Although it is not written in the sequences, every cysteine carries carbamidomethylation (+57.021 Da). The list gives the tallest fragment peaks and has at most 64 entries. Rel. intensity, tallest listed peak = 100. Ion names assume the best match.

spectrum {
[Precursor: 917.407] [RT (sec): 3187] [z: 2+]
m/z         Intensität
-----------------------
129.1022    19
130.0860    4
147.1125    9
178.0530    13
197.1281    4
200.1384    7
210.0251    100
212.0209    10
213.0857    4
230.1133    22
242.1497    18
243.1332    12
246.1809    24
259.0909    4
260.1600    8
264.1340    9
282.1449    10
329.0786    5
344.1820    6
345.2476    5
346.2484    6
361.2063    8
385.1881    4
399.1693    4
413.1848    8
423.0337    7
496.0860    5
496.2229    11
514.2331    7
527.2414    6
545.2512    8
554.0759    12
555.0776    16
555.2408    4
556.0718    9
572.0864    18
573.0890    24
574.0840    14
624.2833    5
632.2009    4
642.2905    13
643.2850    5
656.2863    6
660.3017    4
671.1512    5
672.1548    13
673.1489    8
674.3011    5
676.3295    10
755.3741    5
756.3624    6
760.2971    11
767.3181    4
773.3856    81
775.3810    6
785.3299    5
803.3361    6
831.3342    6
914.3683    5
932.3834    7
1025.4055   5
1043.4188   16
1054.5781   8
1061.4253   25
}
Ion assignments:
- b2-H2O, 213.09
- y2-H2O, 242.15
- y2-NH3, 243.13
- y2, 260.16
- internal PPS-H2O, 264.13
- internal PPS, 282.14
- y3-NH3, 344.18
- y3, 361.21
- internal PPSM, 413.18
- internal PPSMT, 514.23
- b5-H2O, 527.24
- b5, 545.25
- internal PPSMTQ, 642.29
- b6-H2O, 656.29
- b6, 674.30
- y6, 676.33
- y7-H2O, 755.37
- y7-NH3, 756.36
- y7, 773.39
- b7-H2O, 785.33
- b7, 803.34
- b8-H2O, 914.37
- b8, 932.38
- b9-H2O, 1043.42
- b9, 1061.43
Proposed peptide: ETAKDEEEEPPSMTQL
ID confidence: 0.99
Other contenders: none
Mods: none
Calculated mass: 1832.7986 Da
Intensity explained: 40%
Bonds covered: 8 of 15
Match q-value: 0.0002
Protein: Disintegrin and metalloproteinase domain-containing protein 9 (ADAM9, Q13443)
Position in protein: 185-200
Termini: one end was not made by the enzyme
Order taken from the database: E1-D5, P11-M13, Q15-L16

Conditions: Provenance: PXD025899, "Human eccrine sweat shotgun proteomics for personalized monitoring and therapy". The sample is from Homo sapiens. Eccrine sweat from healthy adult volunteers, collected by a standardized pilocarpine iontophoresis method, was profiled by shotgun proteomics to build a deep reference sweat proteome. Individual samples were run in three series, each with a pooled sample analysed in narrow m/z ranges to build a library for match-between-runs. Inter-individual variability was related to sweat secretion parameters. Recorded for this sample: run type: pooled QC. The protease here was trypsin. For these measurements the instrument was Q Exactive Plus and fragmentation was done by HCD.